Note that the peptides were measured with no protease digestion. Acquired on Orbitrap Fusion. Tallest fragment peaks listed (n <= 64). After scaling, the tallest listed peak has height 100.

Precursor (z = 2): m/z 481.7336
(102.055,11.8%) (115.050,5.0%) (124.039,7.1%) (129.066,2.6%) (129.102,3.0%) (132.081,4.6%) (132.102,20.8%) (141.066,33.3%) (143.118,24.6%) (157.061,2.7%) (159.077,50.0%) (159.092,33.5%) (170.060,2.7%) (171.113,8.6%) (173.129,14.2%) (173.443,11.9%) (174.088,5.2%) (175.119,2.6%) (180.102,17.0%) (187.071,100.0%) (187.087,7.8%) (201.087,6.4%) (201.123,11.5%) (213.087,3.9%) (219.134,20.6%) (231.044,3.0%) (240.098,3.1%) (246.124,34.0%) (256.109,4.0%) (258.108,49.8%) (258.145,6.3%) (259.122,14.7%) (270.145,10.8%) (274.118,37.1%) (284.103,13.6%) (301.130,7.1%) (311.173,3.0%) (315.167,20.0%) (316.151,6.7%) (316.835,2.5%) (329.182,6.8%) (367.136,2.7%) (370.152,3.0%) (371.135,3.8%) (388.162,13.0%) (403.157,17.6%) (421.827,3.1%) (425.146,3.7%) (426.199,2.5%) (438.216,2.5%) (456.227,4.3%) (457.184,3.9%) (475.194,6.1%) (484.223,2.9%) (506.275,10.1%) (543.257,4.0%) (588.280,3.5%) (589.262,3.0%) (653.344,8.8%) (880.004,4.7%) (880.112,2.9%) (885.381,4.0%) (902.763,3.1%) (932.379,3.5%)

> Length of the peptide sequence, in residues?
A total of 9 residues.

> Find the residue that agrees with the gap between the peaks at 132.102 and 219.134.
The spacing of 87.032 matches serine (S), whose residue mass is 87.032.

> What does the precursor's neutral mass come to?
That works out to 961.453 Da: (m/z − 1.00728) × 2.

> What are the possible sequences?
GEAVSWNSI (confidence 0.95)

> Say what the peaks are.
b(2) = 187.071, a(2) = 159.077, b(3) = 258.108, internal-SW = 274.118, internal-SW-CO = 246.124, imm. W = 159.092, internal-AV-CO = 143.118, y(1) = 132.102, y(2) = 219.134, y(3)-H2O = 315.167, internal-SWN = 388.162, imm. E = 102.055, y(2)-H2O = 201.123, internal-AV = 171.113, internal-WN = 301.130, y(3)-NH3 = 316.151, internal-EA = 201.087, internal-AVS = 258.145, internal-SWNS = 475.194, internal-SW-H2O = 256.109, y(5)-H2O = 588.280, b(3)-H2O = 240.098, internal-SWN-H2O = 370.152, y(5)-NH3 = 589.262, b(5)-H2O = 426.199